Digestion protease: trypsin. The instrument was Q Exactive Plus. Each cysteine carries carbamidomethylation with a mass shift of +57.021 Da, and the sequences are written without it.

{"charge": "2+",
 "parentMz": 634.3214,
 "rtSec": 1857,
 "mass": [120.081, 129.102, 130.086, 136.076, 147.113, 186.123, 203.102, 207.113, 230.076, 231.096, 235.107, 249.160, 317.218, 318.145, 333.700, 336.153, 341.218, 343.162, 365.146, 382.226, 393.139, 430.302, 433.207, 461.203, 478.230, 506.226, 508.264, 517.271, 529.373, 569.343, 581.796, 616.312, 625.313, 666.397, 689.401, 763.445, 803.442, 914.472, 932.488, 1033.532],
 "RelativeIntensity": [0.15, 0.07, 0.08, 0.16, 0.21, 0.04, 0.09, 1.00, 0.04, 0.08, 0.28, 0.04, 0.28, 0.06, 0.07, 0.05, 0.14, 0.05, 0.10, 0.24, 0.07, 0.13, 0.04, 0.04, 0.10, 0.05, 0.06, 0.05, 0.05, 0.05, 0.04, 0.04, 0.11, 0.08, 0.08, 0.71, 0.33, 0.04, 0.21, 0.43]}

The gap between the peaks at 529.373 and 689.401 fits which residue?
Difference 160.028, in line with cysteine (C) with carbamidomethylation (residue mass 160.031).

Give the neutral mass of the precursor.
Subtract 1.00728 from the m/z and multiply the result by 2: 1266.628 Da.

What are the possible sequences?
SFTENCVIGIK
Match probability: 99%

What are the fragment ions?
207.113 a2; 1033.532 y9; 803.442 y7; 317.218 y3; 235.107 b2; 932.488 y8; 147.113 y1; 120.081 F immonium; 430.302 y4; 625.313 parent-H2O 2+; 203.102 TE-CO internal; 689.401 y6; 231.096 TE internal; 130.086 y1-NH3; 129.102 y1-H2O; 508.264 y9-H2O 2+; 318.145 b3-H2O; 529.373 y5; 336.153 b3; 517.271 y9 2+; 581.796 y10-H2O 2+; 914.472 y8-H2O

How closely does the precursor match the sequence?
Calculated m/z 634.3212 implies an error of +0.3 ppm.

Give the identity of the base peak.
m/z 207.113 is a2: the first 2 residues (SF), charge 1+, minus CO.

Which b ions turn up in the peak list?
b2 and b3.